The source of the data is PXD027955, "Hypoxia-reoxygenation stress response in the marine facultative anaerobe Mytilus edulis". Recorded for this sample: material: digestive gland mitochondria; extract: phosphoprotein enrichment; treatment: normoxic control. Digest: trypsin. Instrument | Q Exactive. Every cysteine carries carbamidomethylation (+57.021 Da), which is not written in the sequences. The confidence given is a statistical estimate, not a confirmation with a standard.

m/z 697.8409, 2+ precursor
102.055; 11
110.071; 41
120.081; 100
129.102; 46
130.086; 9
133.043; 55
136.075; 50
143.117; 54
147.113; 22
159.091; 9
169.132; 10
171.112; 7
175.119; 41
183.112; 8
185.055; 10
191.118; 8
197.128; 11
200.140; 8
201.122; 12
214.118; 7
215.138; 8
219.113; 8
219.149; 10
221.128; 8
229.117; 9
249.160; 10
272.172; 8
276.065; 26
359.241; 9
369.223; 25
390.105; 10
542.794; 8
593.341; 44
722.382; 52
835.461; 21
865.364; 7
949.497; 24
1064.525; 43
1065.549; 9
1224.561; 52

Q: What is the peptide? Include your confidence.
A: AVCDNLESFALR [confident]

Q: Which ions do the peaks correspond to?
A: 102.055 immonium E, 120.081 immonium F, 133.043 immonium C(cam), 143.117 a2, 171.112 b2, 175.119 y1, 191.118 int(FA-CO), 219.113 int(FA), 276.065 int(CD), 359.241 y3, 390.105 int(CDN), 593.341 y5, 722.382 y6, 835.461 y7, 949.497 y8, 1064.525 y9, 1224.561 y10

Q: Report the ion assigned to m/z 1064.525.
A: The signal at m/z 1064.525 is annotated y9: the last 9 residues (DNLESFALR), charge 1+.

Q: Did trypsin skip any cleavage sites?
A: No site was missed.

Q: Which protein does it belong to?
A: PLG (MEDL_60655, A0A8S3V2C5), residues 587 to 598 (other genes whose proteins hold it: 1).